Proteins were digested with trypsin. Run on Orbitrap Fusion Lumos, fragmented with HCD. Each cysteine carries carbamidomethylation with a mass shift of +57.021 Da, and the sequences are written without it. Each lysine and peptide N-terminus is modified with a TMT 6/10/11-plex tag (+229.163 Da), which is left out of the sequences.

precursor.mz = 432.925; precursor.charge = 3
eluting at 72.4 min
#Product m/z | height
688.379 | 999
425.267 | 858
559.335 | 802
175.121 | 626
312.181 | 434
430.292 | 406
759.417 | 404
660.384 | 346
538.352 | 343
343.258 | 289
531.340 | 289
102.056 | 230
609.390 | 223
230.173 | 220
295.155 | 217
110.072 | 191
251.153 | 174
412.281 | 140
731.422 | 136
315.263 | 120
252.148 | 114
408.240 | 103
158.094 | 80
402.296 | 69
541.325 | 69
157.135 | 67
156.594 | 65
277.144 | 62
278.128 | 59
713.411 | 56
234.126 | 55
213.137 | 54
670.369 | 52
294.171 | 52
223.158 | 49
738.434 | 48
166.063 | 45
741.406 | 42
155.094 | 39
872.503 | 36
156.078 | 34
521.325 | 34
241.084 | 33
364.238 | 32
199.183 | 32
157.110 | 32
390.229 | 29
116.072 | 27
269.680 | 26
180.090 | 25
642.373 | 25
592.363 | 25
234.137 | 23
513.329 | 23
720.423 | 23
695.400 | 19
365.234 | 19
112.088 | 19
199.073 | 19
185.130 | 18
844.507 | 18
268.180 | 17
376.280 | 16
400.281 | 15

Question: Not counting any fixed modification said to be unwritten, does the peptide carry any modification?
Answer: Nope.

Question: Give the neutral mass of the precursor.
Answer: Take the m/z, subtract 1.00728, multiply what remains by 3, and you get 1295.753 Da.

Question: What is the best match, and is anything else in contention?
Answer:
  LSEEAILHR (near certain, 99%)

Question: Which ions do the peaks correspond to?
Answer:
102.056 imm E
110.072 imm H
112.088 imm R-NH3
156.594 y2 2+
157.110 y1-H2O
157.135 int. AI-CO
158.094 y1-NH3
175.121 y1
185.130 int. AI
213.137 y3 2+
223.158 int. LH-CO
230.173 tag ion
251.153 int. LH
269.680 y4 2+
294.171 y2-H2O
295.155 y2-NH3
312.181 y2
315.263 a1
343.258 b1
364.238 int. ILH
402.296 a2
408.240 y3-NH3
412.281 b2-H2O
425.267 y3
430.292 b2
521.325 y4-NH3
531.340 a3
538.352 y4
541.325 b3-H2O
559.335 b3
592.363 y5-NH3
609.390 y5
660.384 a4
670.369 b4-H2O
688.379 b4
720.423 y6-H2O
731.422 a5
738.434 y6
741.406 b5-H2O
759.417 b5
844.507 a6
872.503 b6

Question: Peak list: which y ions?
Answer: y1, y2, y3, y4, y5 and y6.

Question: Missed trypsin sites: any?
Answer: No missed cleavages.

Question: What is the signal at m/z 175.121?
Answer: The ion at m/z 175.121 is y1, corresponding to the last residue (R), charge 1+.